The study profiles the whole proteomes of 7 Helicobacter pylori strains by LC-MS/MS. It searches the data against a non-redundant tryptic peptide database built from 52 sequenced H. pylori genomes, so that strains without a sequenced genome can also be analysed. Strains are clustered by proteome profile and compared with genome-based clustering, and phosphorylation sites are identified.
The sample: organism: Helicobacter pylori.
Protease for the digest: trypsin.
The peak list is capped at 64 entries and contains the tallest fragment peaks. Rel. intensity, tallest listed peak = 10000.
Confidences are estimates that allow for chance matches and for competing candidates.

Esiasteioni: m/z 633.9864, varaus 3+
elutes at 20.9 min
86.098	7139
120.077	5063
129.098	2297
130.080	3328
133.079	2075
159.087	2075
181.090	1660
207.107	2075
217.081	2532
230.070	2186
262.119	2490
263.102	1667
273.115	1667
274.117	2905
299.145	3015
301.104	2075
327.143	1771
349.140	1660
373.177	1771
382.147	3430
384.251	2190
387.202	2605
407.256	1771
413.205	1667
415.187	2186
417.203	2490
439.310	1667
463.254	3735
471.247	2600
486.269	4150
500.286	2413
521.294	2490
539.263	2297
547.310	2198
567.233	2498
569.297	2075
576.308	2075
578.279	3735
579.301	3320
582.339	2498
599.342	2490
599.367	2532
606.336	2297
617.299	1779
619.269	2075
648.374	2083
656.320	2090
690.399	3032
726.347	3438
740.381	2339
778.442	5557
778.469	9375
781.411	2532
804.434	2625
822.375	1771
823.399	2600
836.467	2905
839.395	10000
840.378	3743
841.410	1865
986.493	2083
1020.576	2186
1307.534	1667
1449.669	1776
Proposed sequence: LC[+57.0215]LLVLDSFNFDTQSK
Match confidence: fairly high, 90%
Mods: carbamidomethylation on C2; Formula: C85H134N20O27S; Theoretical neutral mass: 1898.9448 Da; Error: -3.9 ppm; Neutral mass: 1898.937 Da; Order not shown by the fragments: L1-C2, L6-F9, N10-F11, T13-K16
Identified fragments:
- 86.098: imm(L/I)
- 274.117: b2+
- 387.202: b3+
- 463.254: y4+
- 500.286: b4+
- 578.279: y5+
- 599.367: b5+
- 822.375: y7-NH3+
- 839.395: y7+